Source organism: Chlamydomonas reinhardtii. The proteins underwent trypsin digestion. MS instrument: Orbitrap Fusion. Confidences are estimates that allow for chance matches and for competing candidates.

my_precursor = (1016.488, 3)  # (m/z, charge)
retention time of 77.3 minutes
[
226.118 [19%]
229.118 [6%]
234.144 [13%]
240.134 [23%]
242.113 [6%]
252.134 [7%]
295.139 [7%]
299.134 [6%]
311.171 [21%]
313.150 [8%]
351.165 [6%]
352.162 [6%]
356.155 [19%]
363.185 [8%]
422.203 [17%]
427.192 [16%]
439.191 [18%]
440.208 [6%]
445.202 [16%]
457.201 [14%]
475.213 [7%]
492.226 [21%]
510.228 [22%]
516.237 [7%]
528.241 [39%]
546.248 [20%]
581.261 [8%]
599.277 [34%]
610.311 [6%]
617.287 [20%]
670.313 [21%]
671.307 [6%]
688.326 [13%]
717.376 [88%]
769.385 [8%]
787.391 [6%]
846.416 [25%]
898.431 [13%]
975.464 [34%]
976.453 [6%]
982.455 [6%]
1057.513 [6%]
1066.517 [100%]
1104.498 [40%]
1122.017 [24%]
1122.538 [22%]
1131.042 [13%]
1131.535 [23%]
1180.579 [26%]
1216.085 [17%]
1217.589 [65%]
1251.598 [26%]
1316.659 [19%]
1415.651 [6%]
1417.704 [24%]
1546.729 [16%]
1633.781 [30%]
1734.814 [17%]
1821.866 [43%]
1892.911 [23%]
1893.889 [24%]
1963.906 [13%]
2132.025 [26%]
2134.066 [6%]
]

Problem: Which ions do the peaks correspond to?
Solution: {"y2": 234.14, "y3": 363.19, "y4": 492.23, "y6": 717.38, "y7": 846.42, "y8": 975.46, "y9": 1104.50, "y10": 1217.59, "y11": 1316.66, "y12": 1417.70, "y13": 1546.73, "y14": 1633.78, "y15": 1734.81, "y16": 1821.87, "y17": 1892.91, "y18": 1963.91, "y18(2+)": 982.46, "y20": 2132.03, "y20(2+)": 1066.52, "y21(2+)": 1131.04, "y22(2+)": 1180.58, "y23(2+)": 1216.09, "y24(2+)": 1251.60, "b6": 475.21, "b7": 546.25, "b8": 617.29, "b9": 688.33, "b10": 787.39, "y20-H2O(2+)": 1057.51, "y21-H2O(2+)": 1122.02, "y21-NH3(2+)": 1122.54, "b3-H2O": 226.12, "b4-H2O": 313.15, "b6-H2O": 457.20, "b7-H2O": 528.24, "b8-H2O": 599.28, "b9-H2O": 670.31, "b10-H2O": 769.39, "b11-H2O": 898.43, "int. VE": 229.12, "int. PAA": 240.13, "int. PAAA": 311.17, "y21(2+) isotope": 1131.54}

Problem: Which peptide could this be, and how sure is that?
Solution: ATASGSAAAVEPAAASTSETVLEEEPKEESK
Reliability: 99%
Other contenders: none